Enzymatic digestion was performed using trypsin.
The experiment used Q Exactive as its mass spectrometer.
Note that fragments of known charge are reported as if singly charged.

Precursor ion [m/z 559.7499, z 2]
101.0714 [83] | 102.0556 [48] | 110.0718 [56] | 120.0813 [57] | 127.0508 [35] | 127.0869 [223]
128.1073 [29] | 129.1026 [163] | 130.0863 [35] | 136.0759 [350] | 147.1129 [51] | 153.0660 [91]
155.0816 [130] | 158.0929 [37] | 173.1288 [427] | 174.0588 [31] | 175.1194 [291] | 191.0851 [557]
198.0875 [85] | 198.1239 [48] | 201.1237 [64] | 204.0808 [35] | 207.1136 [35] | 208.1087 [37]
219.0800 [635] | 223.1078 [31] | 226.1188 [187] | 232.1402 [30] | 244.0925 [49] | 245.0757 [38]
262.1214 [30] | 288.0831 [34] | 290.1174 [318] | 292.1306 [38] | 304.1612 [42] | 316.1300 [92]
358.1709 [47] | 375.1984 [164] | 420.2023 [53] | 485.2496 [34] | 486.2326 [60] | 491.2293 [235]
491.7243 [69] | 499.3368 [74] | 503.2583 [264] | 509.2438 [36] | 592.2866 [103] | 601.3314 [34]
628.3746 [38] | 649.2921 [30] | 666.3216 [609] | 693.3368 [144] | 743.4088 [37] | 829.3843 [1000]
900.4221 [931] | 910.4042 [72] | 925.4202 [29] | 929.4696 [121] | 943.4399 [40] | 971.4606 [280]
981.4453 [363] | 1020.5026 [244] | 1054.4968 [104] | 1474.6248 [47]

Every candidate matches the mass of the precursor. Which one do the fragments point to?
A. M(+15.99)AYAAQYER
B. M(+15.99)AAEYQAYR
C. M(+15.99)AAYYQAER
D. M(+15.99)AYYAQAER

C, i.e. M(+15.99)AAYYQAER. How many b and y ions match? 7 for A, 7 for B, 11 for C and 8 for D.

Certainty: 99%
Ions assigned: Imm-Q 101.0714, Imm-E 102.0556, Imm-Y 136.0759, b2-CH4SO 155.0816, y1-NH3 158.0929, y1 175.1194, a2 191.0851, b2 219.0800, b3-CH4SO 226.1188, a3 262.1214, b3 290.1174, int. YQ 292.1306, y2 304.1612, y3-NH3 358.1709, y3 375.1984, y4-H2O 485.2496, y8++ 486.2326, y4 503.2583, y5-NH3 649.2921, y5 666.3216, y6 829.3843, y7 900.4221, y8 971.4606